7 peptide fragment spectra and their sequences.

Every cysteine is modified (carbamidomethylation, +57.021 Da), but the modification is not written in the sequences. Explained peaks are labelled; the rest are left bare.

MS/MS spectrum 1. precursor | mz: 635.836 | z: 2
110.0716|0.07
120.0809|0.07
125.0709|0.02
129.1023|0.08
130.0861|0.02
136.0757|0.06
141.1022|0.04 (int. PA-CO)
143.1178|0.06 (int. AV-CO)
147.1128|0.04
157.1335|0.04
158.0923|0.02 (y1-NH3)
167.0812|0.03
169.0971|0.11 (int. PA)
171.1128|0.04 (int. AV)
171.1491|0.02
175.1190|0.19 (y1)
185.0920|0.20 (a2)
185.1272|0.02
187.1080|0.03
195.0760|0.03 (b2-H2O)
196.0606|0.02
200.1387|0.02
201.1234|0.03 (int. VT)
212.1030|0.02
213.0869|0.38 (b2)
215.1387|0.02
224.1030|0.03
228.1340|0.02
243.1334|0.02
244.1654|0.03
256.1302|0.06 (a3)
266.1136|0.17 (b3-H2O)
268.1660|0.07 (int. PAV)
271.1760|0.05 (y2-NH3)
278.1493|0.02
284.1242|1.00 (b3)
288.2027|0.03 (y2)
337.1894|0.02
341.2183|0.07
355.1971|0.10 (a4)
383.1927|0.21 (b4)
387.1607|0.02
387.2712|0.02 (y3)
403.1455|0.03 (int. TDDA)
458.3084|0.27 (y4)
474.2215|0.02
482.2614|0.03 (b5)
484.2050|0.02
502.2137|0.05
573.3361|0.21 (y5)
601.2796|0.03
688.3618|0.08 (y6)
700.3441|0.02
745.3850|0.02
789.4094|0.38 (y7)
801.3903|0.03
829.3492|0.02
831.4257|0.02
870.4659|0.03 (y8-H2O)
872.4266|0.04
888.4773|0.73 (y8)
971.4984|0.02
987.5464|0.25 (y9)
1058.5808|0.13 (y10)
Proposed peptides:
1) DPAVVTDDAVIR, probability 99%
Backbone bonds with an ion: 10 of 11
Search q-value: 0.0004
Neutral mass: 1269.657 Da
Order not fixed by the main ion series: D1-P2

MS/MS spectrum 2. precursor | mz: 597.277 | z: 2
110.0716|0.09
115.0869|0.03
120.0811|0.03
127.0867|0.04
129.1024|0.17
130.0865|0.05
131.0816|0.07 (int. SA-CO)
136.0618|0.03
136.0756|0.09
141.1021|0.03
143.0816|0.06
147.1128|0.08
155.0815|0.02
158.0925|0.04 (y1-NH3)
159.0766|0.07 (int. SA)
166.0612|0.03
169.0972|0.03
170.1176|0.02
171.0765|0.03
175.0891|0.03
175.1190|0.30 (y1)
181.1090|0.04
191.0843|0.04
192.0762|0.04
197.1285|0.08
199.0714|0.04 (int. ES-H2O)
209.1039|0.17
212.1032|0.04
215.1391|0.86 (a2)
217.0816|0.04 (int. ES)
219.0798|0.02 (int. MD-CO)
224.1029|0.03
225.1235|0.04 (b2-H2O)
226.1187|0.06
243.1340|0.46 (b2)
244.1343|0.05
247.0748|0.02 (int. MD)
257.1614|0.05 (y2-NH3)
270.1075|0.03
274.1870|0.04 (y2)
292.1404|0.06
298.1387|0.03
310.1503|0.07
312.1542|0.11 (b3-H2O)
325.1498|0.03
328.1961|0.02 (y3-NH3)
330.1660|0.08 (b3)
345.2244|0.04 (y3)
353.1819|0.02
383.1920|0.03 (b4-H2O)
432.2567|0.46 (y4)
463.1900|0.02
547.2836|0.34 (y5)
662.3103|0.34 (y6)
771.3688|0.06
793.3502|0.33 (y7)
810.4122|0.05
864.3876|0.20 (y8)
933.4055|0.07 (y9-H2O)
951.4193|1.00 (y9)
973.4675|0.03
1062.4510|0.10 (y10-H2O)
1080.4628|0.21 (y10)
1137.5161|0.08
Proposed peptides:
1) IESAMDDSAVR, probability 99%
Backbone bonds with an ion: 10 of 10
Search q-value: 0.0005
Neutral mass: 1192.539 Da
Order not fixed by the main ion series: none

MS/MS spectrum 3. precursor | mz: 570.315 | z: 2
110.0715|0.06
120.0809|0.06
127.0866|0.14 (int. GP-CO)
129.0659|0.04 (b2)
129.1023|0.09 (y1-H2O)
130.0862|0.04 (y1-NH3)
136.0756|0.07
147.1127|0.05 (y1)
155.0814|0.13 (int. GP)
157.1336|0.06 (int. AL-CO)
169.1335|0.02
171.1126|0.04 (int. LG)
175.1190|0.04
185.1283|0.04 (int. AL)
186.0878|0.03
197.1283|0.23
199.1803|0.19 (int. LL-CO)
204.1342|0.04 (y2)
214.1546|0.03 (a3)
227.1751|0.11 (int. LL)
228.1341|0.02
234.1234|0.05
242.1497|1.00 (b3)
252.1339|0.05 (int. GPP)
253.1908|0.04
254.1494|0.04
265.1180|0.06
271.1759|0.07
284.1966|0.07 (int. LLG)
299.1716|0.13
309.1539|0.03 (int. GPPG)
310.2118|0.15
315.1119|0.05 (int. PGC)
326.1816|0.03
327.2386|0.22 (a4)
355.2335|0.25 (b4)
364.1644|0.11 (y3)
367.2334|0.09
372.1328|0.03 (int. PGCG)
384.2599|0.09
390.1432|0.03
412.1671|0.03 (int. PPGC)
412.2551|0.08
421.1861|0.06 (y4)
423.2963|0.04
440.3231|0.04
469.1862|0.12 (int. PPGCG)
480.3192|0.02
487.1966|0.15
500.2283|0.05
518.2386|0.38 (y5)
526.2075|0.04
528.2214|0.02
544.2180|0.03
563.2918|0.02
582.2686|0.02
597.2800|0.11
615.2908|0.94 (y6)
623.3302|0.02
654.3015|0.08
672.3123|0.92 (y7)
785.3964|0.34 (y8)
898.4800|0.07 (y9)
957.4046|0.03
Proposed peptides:
1) GALLLGPPGCGK, probability 99%
Backbone bonds with an ion: 10 of 11
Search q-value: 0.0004
Neutral mass: 1138.615 Da
Order not fixed by the main ion series: G1-A2

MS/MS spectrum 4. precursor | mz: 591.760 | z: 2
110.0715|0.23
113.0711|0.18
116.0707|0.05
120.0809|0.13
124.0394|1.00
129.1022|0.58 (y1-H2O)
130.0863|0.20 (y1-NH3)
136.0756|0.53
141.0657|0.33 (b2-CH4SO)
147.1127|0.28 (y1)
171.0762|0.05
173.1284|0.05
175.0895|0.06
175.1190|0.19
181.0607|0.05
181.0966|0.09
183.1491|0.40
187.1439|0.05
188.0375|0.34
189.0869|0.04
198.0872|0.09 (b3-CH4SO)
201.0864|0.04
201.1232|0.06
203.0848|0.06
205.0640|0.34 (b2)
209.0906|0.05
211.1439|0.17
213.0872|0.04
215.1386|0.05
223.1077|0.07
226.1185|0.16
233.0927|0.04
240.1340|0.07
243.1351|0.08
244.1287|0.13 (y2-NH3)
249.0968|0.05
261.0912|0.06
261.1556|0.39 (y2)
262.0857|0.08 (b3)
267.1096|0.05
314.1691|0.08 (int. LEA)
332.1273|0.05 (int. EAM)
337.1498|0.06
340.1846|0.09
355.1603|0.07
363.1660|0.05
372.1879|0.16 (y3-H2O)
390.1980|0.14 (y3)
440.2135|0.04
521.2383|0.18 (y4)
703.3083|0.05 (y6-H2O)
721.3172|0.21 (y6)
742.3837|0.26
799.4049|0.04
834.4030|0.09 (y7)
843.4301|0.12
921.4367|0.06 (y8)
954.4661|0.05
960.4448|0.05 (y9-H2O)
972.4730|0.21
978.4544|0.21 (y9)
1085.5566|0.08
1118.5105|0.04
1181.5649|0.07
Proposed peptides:
1) GM[+15.9949]GSLEAMENK, probability 99%
Backbone bonds with an ion: 8 of 10
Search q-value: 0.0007
Neutral mass: 1181.505 Da
Order not fixed by the main ion series: G1-M2, E6-A7

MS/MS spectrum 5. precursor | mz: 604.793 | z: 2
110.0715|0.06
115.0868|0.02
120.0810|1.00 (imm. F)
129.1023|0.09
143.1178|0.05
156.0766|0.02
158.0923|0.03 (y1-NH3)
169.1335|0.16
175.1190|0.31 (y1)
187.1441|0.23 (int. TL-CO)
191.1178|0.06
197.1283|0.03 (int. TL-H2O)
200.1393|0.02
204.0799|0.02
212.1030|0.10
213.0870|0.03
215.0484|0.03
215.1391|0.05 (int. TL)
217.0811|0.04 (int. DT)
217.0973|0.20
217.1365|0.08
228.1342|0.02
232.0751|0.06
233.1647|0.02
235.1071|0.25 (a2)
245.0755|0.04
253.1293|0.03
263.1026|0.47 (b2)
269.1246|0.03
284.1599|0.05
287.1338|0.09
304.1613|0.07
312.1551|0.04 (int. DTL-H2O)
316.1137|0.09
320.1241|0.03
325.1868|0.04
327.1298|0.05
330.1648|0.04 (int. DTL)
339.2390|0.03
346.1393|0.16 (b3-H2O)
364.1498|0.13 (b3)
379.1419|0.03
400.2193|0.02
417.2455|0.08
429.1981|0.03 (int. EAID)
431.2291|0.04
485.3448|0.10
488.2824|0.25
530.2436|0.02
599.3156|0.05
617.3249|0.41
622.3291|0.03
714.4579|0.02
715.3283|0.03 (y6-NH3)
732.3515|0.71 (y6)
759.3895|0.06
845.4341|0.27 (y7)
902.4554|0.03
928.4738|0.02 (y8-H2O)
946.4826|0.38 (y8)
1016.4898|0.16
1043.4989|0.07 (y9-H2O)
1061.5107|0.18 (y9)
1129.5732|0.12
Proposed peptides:
1) FDTLEEAIDR, probability 99%
Backbone bonds with an ion: 5 of 9
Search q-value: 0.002
Neutral mass: 1207.571 Da
Order not fixed by the main ion series: E5-D9

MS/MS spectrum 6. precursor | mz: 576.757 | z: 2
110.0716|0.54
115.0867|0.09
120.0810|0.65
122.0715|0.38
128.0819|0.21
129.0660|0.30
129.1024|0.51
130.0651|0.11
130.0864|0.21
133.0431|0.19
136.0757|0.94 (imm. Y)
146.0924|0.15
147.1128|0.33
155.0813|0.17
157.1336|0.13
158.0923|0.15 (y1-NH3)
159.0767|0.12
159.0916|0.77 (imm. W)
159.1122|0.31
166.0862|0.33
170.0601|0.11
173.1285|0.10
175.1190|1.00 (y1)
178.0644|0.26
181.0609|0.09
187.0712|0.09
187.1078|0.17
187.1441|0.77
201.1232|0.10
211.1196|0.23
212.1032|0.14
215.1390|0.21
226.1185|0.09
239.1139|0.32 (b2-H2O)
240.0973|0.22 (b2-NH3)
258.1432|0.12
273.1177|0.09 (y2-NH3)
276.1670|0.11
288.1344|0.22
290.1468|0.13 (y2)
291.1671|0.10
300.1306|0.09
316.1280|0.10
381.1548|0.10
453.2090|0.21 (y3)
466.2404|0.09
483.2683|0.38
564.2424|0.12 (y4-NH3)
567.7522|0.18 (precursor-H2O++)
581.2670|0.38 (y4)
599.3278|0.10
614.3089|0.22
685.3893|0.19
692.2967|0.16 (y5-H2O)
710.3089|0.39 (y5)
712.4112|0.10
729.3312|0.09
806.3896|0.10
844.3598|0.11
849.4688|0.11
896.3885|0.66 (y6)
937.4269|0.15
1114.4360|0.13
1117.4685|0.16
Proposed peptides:
1) QQWEQYDR, probability 99%
Backbone bonds with an ion: 6 of 7
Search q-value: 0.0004
Neutral mass: 1151.499 Da
Order not fixed by the main ion series: none

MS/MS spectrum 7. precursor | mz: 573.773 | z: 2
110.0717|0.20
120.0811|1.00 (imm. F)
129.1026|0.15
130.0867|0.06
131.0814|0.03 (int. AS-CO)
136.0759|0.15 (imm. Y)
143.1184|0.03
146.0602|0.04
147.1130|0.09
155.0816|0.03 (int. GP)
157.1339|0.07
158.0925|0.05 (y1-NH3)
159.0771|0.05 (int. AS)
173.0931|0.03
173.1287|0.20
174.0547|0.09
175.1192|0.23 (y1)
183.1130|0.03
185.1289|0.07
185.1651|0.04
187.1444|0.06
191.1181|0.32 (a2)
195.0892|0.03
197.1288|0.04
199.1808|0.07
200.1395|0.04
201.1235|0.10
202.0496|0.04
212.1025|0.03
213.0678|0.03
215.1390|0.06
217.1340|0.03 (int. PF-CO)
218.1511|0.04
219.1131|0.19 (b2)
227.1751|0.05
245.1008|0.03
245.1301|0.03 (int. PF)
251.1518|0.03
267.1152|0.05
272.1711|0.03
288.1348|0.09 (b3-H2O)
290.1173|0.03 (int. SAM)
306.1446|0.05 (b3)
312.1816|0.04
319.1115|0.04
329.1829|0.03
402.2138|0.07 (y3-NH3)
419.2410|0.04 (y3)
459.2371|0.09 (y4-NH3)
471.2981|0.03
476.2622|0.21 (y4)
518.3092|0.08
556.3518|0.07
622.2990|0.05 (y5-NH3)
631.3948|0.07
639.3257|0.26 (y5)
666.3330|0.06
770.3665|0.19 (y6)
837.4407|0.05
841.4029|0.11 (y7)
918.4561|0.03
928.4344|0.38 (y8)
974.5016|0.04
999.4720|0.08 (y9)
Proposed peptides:
1) FASAMYGPFR, probability 99%
Backbone bonds with an ion: 8 of 9
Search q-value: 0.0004
Taxon: Spodoptera frugiperda
Neutral mass: 1145.531 Da
Order not fixed by the main ion series: P8-F9

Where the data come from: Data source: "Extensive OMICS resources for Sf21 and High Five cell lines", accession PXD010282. Species listed for the study: Spodoptera frugiperda and Trichoplusia ni. Digestion was done with trypsin. Fragment m/z values are singly charged equivalents where a charge could be assigned, and as recorded otherwise.